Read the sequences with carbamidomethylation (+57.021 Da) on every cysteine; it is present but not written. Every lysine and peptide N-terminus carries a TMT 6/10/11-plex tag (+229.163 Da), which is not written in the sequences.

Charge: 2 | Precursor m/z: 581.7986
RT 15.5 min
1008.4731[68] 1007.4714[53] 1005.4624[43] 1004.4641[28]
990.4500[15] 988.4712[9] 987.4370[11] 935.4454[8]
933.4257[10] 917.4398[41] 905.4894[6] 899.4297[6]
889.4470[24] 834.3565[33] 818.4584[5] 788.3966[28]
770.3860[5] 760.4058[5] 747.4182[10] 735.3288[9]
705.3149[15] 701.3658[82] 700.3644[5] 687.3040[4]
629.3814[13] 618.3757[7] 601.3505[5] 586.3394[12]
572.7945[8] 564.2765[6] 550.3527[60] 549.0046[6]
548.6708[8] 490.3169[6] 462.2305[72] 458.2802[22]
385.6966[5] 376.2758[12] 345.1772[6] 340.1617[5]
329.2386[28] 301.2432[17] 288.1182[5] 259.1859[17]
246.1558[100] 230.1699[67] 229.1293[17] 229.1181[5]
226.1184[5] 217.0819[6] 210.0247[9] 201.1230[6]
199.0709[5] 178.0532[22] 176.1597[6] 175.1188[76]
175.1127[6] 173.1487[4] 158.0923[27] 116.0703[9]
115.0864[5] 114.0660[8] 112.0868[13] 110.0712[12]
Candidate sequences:
* VEQDSEAR, probability 99%
PTMs: only the fixed ones; Formula: C44[13C]4H80N13[15N]O19; Backbone bonds with an ion: 7 of 7; Source protein: Serine beta-lactamase-like protein LACTB, mitochondrial (Lactb, Q9EP89); Species: Mus musculus; Measured neutral mass: 1161.583 Da
Peak labels:
- immonium R-17, 112.09
- y(1)-17, 158.09
- y(1), 175.12
- SE-18 internal, 199.07
- SE internal, 217.08
- y(2)-17, 229.13
- whole tag, 230.17
- y(2), 246.16
- SEA internal, 288.12
- a(1), 301.24
- b(1), 329.24
- b(2), 458.28
- y(4), 462.23
- p-18^2+, 572.79
- b(3), 586.34
- y(6)-18, 687.30
- b(4), 701.37
- y(6), 705.31
- a(5), 760.41
- b(5)-18, 770.39
- b(5), 788.40
- y(7), 834.36
- a(6), 889.45
- b(6)-18, 899.43
- b(6), 917.44
- b(7), 988.47

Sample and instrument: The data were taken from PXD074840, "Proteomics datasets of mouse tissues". Sample from Mus musculus. Sample details: strain: C57BL/6N; sex: male and female mixed in TMT set. The digesting enzyme was trypsin. Note that the data were acquired on Orbitrap Exploris 240 with HCD fragmentation.